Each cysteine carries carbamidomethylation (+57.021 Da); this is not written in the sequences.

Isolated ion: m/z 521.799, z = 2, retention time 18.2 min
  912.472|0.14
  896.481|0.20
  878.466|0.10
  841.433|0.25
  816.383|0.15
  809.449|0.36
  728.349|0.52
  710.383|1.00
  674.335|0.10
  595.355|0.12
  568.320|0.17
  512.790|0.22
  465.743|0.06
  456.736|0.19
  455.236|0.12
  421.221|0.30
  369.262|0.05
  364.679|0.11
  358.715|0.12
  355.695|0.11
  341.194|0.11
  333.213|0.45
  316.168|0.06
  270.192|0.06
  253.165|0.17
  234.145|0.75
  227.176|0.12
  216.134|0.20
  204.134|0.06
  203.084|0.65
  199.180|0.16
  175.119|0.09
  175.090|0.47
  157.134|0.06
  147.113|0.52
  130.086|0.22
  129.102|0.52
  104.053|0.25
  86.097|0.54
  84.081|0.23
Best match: IRVPEDVSK - secure
Bonds covered: 6 of 8
Protein's organism: Psylliodes chrysocephalus
Neutral mass: 1041.583 Da
Ions assigned: y1 147.113, y2 234.145, y3 333.213, y6 674.335, b2 270.192, b3 369.262, b5 595.355, b6 710.383, b6^2+ 355.695, b7 809.449, b8 896.481, y1-H2O 129.102, y1-NH3 130.086, y2-H2O 216.134, y8-NH3 912.472, b2-NH3 253.165, b8-H2O 878.466, prec-H2O^2+ 512.790, imm K-NH3 84.081, imm L/I 86.097
Another precursor seems to contribute: MAICINHGK (2+, m/z 522.26): b2 203.084, y2 204.134, b3 316.168, y3 341.194, y4 455.236, y5 568.320, y6 728.349, y7 841.433

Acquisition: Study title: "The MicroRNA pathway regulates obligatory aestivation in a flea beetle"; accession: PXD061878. Taxonomy: Psylliodes chrysocephalus. Sample details: material: whole body, adult females (pool of 4). Cleaved with trypsin. Fragmentation by HCD; spectra measured on Q Exactive.